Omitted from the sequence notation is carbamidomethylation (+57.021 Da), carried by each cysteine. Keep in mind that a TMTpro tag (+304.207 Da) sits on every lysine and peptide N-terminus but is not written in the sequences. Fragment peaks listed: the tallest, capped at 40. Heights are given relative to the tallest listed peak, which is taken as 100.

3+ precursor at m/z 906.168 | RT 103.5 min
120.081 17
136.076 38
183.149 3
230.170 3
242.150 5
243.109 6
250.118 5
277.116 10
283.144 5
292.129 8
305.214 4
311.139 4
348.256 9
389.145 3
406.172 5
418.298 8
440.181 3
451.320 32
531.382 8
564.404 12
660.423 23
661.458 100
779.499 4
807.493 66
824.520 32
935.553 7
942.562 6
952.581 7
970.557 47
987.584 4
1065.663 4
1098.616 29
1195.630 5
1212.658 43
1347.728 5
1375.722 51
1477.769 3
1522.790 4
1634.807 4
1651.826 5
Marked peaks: 120.081: imm F | 136.076: imm Y | 242.150: internal-IQ | 243.109: internal-QN | 277.116: internal-EF | 283.144: internal-FY-CO | 292.129: internal-YQ | 305.214: tag ion | 311.139: internal-FY | 406.172: internal-YQN | 418.298: b1 | 440.181: internal-EFY | 451.320: y1 | 531.382: b2 | 564.404: y2 | 660.423: b3 | 661.458: y3 | 779.499: a4 | 807.493: b4 | 824.520: y4 | 935.553: y5-NH3 | 942.562: a5 | 952.581: y5 | 970.557: b5 | 1065.663: y6 | 1098.616: b6 | 1195.630: b7-NH3 | 1212.658: b7 | 1347.728: a8 | 1375.722: b8 | 1522.790: b9 | 1634.807: b10-NH3 | 1651.826: b10
Top candidate: LLEFYQNYFEIQYPLK
Confidence: almost certain, 99%
PTMs: only the fixed ones | Bonds covered: 15 of 15 | Taxon: Rattus norvegicus

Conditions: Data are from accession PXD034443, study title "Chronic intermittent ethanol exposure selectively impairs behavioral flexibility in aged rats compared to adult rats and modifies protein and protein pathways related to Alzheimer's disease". The material is from Rattus norvegicus. Digested with trypsin. Which instrument? Q Exactive HF.